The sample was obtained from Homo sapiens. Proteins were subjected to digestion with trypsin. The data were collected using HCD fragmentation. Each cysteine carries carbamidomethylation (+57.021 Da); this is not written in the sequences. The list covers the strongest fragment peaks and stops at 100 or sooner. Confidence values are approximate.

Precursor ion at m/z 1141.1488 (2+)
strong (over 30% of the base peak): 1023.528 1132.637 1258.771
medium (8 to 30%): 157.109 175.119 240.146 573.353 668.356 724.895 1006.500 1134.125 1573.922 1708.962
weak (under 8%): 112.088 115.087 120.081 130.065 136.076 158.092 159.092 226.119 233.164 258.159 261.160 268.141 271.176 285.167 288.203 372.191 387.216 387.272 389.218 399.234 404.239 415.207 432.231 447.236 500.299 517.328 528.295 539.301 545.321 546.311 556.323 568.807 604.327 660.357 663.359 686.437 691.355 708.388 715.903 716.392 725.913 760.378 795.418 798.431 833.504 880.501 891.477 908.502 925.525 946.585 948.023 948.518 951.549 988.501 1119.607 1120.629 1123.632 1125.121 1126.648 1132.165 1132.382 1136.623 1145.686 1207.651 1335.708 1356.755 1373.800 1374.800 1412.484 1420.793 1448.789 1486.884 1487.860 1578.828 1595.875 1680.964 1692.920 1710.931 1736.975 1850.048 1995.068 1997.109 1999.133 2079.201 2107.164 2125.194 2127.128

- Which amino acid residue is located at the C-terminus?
  Arginine, written R.

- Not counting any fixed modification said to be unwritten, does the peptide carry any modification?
  None to report.

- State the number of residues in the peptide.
  18 amino acid residues.

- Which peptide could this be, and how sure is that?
  1. RQFIYSLDLAQLFIWVLR [99%]

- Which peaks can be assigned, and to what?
  Imm-R-17 at 112.088 | Imm-F at 120.081 | Imm-Y at 136.076 | y1-18 at 157.109 | y1-17 at 158.092 | Imm-W at 159.092 | y1 at 175.119 | int FI-28 at 233.164 | int FI at 261.160 | b2-17 at 268.141 | y2-17 at 271.176 | b2 at 285.167 | y2 at 288.203 | y3 at 387.272 | int QFI at 389.218 | a3 at 404.239 | b3-17 at 415.207 | b3 at 432.231 | a4 at 517.328 | b4-17 at 528.295 | b4 at 545.321 | int FIWV at 546.311 | y4-17 at 556.323 | b9(2+) at 568.807 | y4 at 573.353 | b10(2+) at 604.327 | b11(2+) at 668.356 | y5 at 686.437 | b5-17 at 691.355 | b5 at 708.388 | b12-18(2+) at 715.903 | b12-17(2+) at 716.392 | b12(2+) at 724.895 | b6 at 795.418 | b13(2+) at 798.431 | y6 at 833.504 | a7 at 880.501 | b7-17 at 891.477 | b7 at 908.502 | y15(2+) at 925.525 | y7 at 946.585 | b15(2+) at 948.023 | b8-17 at 1006.500 | b8 at 1023.528 | p-17(2+) at 1132.637 | b9 at 1136.623 | y9 at 1145.686 | b10 at 1207.651 | y10 at 1258.771 | b11 at 1335.708 | y11-17 at 1356.755 | y11 at 1373.800 | y11 isotope at 1374.800 | a12 at 1420.793 | b12 at 1448.789 | y12 at 1486.884 | y13 at 1573.922 | b13-17 at 1578.828 | b13 at 1595.875 | b14 at 1708.962 | y14 at 1736.975 | y15 at 1850.048 | y16 at 1997.109 | b17 at 2107.164 | y17 at 2125.194

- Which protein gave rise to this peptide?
  GDP-L-fucose synthase (GFUS, Q13630), residues 215 to 232.

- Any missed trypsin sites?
  1; cleavage was missed after R1.

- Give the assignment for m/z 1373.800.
  Assignment for m/z 1373.800: y11, i.e. the last 11 residues (DLAQLFIWVLR), charge 1+.